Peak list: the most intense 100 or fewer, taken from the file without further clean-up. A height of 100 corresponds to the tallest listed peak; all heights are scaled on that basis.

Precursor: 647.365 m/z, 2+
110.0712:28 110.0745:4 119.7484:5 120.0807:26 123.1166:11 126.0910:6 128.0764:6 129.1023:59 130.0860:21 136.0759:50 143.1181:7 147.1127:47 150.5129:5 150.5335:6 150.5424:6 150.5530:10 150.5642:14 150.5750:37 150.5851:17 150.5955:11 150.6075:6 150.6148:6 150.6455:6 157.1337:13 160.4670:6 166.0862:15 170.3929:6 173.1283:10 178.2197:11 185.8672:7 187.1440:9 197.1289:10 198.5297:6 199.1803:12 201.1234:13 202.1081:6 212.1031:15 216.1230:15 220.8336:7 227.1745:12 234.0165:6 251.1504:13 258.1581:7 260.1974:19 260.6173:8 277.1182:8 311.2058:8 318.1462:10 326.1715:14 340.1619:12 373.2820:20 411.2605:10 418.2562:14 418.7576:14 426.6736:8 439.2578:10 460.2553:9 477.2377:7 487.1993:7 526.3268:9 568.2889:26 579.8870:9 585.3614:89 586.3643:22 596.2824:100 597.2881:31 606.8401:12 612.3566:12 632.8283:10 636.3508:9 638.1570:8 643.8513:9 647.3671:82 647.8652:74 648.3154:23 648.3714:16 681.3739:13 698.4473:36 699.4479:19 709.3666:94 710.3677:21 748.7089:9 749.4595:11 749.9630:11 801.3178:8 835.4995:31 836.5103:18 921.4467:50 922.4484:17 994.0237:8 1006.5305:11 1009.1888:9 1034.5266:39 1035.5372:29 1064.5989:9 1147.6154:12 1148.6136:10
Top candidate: (pyro)-QAYLHIPDIIK
ID confidence: 99%
Modifications: cyclisation to pyroglutamate on the N-terminus | Share of listed intensity explained: 67% | Measured neutral mass: 1292.715 Da
Peak assignments: 596.2824 = b5, 709.3666 = b6, 585.3614 = y5, 647.3671 = precursor++, 647.8652 = precursor++ iso1, 129.1023 = y1-H2O, 136.0759 = Y immonium, 921.4467 = b8, 147.1127 = y1, 1034.5266 = b9, 698.4473 = y6, 597.2881 = b5 iso1, 835.4995 = y7, 1035.5372 = b9 iso1, 110.0712 = H immonium, 568.2889 = a5, 586.3643 = y5 iso1, 130.0860 = y1-NH3, 710.3677 = b6 iso1, 373.2820 = y3, 699.4479 = y6 iso1, 260.1974 = y2, 836.5103 = y7 iso1, 922.4484 = b8 iso1, 648.3714 = precursor++ iso2, 326.1715 = int IPD, 418.7576 = y7++ iso1, 418.2562 = y7++, 251.1504 = int LH, 681.3739 = a6, 1147.6154 = b10, 227.1745 = int II, 199.1803 = int II-CO, 1006.5305 = a9, 439.2578 = int IPDI, 1148.6136 = b10 iso1, 318.1462 = a3

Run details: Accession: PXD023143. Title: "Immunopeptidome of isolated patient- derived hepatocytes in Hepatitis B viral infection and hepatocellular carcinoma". The analysed material came from Homo sapiens. The peptides were not produced by a protease digestion step. Acquired on Orbitrap Fusion Lumos with HCD.